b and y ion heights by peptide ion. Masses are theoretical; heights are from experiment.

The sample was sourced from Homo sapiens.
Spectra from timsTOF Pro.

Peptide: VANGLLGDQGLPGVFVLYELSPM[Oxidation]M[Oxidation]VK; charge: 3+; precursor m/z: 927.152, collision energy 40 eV
(455.261, 34) "b(5)"
(540.252, 53) "y(4)"
(568.345, 79) "b(6)"
(637.305, 100) "y(5)"
(724.337, 30) "y(6)"
(837.421, 29) "y(7)"
(871.449, 34) "y(15)++"
(925.474, 24) "b(10)"
(966.463, 56) "y(8)"
(1020.531, 45) "y(18)++"
(1038.558, 74) "b(11)"
(1078.044, 55) "y(19)++"
(1129.527, 33) "y(9)"
(1192.632, 29) "b(13)"
(1242.611, 41) "y(10)"

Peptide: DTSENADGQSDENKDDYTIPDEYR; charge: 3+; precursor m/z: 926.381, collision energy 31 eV
(304.114, 22) "b(3)"
(340.156, 27) "y(5)++"
(396.698, 28) "y(6)++"
(433.157, 21) "b(4)"
(467.225, 11) "y(3)"
(547.199, 9) "b(5)"
(582.252, 12) "y(4)"
(618.237, 13) "b(6)"
(679.305, 100) "y(5)"
(707.828, 39) "y(11)++"
(733.263, 4) "b(7)"
(746.295, 14) "b(14)++"
(792.389, 15) "y(6)"
(803.809, 13) "b(15)++"
(829.371, 13) "y(13)++"
(861.322, 17) "b(16)++"
(886.884, 15) "y(14)++"
(893.436, 24) "y(7)"
(918.344, 16) "b(9)"
(930.400, 15) "y(15)++"
(942.854, 2) "b(17)++"
(993.378, 29) "b(18)++"
(994.429, 16) "y(16)++"
(1005.376, 16) "b(10)"
(1022.940, 10) "y(17)++"
(1049.920, 16) "b(19)++"
(1056.500, 9) "y(8)"
(1080.454, 12) "y(18)++"
(1115.972, 20) "y(19)++"
(1120.402, 4) "b(11)"
(1171.527, 9) "y(9)"
(1172.994, 14) "y(20)++"
(1237.515, 11) "y(21)++"
(1249.445, 6) "b(12)"
(1281.031, 12) "y(22)++"
(1286.554, 7) "y(10)"
(1363.488, 11) "b(13)"
(1528.691, 8) "y(12)"